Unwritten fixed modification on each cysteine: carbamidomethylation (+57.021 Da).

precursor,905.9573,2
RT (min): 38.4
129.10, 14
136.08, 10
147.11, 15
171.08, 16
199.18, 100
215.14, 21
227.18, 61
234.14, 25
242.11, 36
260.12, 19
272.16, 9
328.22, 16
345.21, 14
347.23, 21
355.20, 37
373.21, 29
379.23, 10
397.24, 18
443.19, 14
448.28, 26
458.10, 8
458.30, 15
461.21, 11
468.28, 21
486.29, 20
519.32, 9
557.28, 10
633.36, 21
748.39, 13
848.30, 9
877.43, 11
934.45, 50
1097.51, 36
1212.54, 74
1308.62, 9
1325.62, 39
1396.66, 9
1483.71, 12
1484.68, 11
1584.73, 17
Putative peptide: IITSAIDYGEDNATLSK
How sure: 0.99
Elemental formula: C78H127N19O30 | Backbone bonds with an ion: 15 of 16 | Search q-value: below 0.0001 | Precursor neutral mass: 1809.900 Da | Residues whose order the peaks leave open: none
Peak annotations:
y1-H2O: 129.10
imm. Y: 136.08
y1: 147.11
a2: 199.18
IT internal: 215.14
b2: 227.18
y2: 234.14
TSA-H2O internal: 242.11
TSA internal: 260.12
SAI internal: 272.16
b3: 328.22
y3: 347.23
ITSA internal: 373.21
b4-H2O: 397.24
y4: 448.28
a5: 458.30
b5-H2O: 468.28
b5: 486.29
y5: 519.32
y6: 633.36
y7: 748.39
y8: 877.43
y9: 934.45
y10: 1097.51
y11: 1212.54
y12: 1325.62
y13: 1396.66
y15: 1584.73

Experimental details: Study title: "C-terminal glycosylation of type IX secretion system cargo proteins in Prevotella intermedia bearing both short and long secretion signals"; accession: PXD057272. The sample under study is from Prevotella intermedia ATCC 25611 = DSM 20706. Recorded for this sample: strain: ATCC 25611; medium: brain-heart infusion and tryptic soy broth with hemin, vitamin K and cysteine; time: 24 h growth. Digestion of the proteins employed trypsin. Instrument for these spectra: Orbitrap Fusion Lumos.